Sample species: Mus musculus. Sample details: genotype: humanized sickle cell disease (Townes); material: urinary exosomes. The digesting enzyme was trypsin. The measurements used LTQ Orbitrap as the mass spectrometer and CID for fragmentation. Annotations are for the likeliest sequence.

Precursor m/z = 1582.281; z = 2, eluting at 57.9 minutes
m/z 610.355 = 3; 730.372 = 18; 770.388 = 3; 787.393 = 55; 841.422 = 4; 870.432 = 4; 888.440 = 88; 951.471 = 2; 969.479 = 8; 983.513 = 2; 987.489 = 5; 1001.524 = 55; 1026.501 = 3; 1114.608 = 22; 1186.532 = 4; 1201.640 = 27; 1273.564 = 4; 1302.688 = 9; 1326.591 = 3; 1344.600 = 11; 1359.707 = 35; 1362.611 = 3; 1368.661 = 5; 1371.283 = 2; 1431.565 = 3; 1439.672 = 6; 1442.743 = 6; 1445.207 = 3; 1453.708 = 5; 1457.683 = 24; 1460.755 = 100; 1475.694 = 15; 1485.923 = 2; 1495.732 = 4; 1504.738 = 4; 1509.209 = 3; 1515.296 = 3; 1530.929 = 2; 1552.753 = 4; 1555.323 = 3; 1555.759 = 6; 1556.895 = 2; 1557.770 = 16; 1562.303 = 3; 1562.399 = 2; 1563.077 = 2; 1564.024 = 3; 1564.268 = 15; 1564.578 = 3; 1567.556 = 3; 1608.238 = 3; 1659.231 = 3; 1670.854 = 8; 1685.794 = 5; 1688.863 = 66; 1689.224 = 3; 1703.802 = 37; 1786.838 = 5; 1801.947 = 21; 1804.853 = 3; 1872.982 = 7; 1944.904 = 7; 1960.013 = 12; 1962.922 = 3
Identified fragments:
  610.355 b7-H2O
  730.372 y6
  770.388 b8-H2O
  787.393 y7
  841.422 b9-H2O
  870.432 y8-H2O
  888.440 y8
  969.479 b10-H2O
  983.513 y9-H2O
  987.489 b10
  1001.524 y9
  1026.501 b11-H2O
  1114.608 y10
  1186.532 b12-H2O
  1201.640 y11
  1273.564 b13-H2O
  1302.688 y12
  1344.600 b14-H2O
  1359.707 y13
  1362.611 b14
  1368.661 y26²⁺
  1442.743 y14-H2O
  1445.207 y28-NH3²⁺
  1453.708 y28²⁺
  1457.683 b15-H2O
  1460.755 y14
  1475.694 b15
  1495.732 y29-NH3²⁺
  1557.770 y15-H2O
  1670.854 y16-H2O
  1685.794 b17-H2O
  1688.863 y16
  1703.802 b17
  1786.838 b18-H2O
  1801.947 y17
  1804.853 b18
  1872.982 y18
  1944.904 b20-H2O
  1960.013 y19
  1962.922 b20
Best match: VGTGLSLC[+57.0215]AQGC[+57.0215]SAILDTGTSLITGPSEEIR
Estimated probability: 0.99
Mods: carbamidomethylation on C8 and carbamidomethylation on C12; Elemental formula: C131H223N37O49S2; Calculated monoisotopic mass: 3162.5537 Da; Bonds covered: 16 of 30; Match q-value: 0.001; From protein: Napsin-A (Napsa, O09043); Order not shown by the fragments: V1-T3, G4-L5, S6-Q10, G11-C12, L16-D17, P26-R31